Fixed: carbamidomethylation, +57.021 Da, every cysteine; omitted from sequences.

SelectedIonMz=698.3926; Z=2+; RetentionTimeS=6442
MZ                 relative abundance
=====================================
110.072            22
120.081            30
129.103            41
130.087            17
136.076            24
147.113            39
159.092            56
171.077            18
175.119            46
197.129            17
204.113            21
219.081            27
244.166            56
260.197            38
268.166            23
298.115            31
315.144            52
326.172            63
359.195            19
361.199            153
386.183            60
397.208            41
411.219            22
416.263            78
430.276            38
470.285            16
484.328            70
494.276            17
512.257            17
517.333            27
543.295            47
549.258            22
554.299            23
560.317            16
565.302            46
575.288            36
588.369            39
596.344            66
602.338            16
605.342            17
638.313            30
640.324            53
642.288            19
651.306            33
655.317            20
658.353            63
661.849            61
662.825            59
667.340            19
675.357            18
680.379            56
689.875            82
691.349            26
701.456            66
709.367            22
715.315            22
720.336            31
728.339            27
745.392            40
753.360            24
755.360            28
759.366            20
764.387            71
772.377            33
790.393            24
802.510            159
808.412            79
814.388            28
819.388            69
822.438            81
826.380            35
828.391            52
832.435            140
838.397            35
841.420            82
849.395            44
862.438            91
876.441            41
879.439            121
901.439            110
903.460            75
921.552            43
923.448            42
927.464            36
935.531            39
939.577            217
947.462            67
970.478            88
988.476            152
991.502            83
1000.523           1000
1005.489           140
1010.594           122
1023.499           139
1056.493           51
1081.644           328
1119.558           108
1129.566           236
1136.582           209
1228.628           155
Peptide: WQAAHTLASGLLK - secure
Elemental formula: C64H102N18O17
Monoisotopic mass: 1394.7670 Da
Mass error: +2.6 ppm
Residues whose order the peaks leave open: S9-G10
Labelled peaks:
1081.644 y11
939.577 y9
1136.582 b11
802.510 y8
1005.489 b10-H2O
1023.499 b10
1010.594 y10
879.439 b8
1119.558 b11-NH3
689.875 precursor-NH3++
808.412 b7
701.456 y7
596.344 y12-H2O++
386.183 b3
159.092 Imm-W
315.144 b2
921.552 y9-H2O
129.103 y1-H2O
588.369 y6
147.113 y1
260.197 y2
298.115 b2-NH3
517.333 y5
790.393 b7-H2O
110.072 Imm-H
130.087 y1-NH3
605.342 y12++
512.257 b10++
470.285 y9++
Likely also present: APVEPASAVVDWR/2 at m/z 698.87, with y1 175.119, b3 268.166, y2 361.199, b4 397.208, b6 565.302, b9 822.438, y7 832.435, y9 1000.523, y10 1129.566, y11 1228.628

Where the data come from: The study's record names Homo sapiens and Toxoplasma gondii RH. Sample details: strain: RH AP2XII-1 mAID / AP2XI-2 mAID; material: infected human foreskin fibroblast cells; genotype: AP2XII-1 and AP2XI-2 conditional double knockdown (auxin-inducible degron); treatment: indole-3-acetic acid (AP2 depletion); time: 48 h; medium: DMEM with 10% fetal bovine serum. Cleaved with trypsin. The instrument used was Q Exactive HF.